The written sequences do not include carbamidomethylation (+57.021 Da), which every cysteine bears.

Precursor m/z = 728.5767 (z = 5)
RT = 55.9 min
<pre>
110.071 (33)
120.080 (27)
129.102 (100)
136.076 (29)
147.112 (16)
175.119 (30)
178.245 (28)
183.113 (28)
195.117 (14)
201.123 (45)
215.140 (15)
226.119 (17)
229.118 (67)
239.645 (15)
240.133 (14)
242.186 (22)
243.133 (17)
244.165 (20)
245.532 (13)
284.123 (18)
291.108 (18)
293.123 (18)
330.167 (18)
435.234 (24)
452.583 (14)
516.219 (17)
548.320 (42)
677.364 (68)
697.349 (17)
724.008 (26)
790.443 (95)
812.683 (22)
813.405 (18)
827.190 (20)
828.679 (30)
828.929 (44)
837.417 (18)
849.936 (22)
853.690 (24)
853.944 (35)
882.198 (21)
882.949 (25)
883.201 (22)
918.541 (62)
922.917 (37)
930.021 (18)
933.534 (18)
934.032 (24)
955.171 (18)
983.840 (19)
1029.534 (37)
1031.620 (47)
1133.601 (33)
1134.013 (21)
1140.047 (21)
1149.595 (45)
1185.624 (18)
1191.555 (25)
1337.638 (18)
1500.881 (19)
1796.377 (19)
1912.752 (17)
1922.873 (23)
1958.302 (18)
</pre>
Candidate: IDTPQHSYQSLNEM(ox)LEHVENLLIKLELPYR
Reliability: very likely, 90%
Calculated mass: 3637.8450 Da; Precursor mass error: +0.6 ppm; Intensity explained: 36%; Bond coverage: 11 of 29; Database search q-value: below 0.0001
Fragment matches: 110.071 [immonium H] | 136.076 [immonium Y] | 175.119 [y1] | 201.123 [a2] | 229.118 [b2] | 330.167 [b3] | 435.234 [y3] | 516.219 [QHSY internal] | 548.320 [y4] | 677.364 [y5] | 790.443 [y6] | 918.541 [y7] | 933.534 [y15 2+] | 934.032 [y15 2+ 13C] | 1031.620 [y8] | 1500.881 [y12]

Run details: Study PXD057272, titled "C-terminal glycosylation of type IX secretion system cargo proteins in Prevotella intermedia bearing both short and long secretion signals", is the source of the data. This sample is of Prevotella intermedia ATCC 25611 = DSM 20706 origin. Sample conditions: strain: ATCC 25611; medium: brain-heart infusion and tryptic soy broth with hemin, vitamin K and cysteine; time: 24 h growth. Proteolysis was carried out with trypsin. The instrument was Orbitrap Fusion Lumos.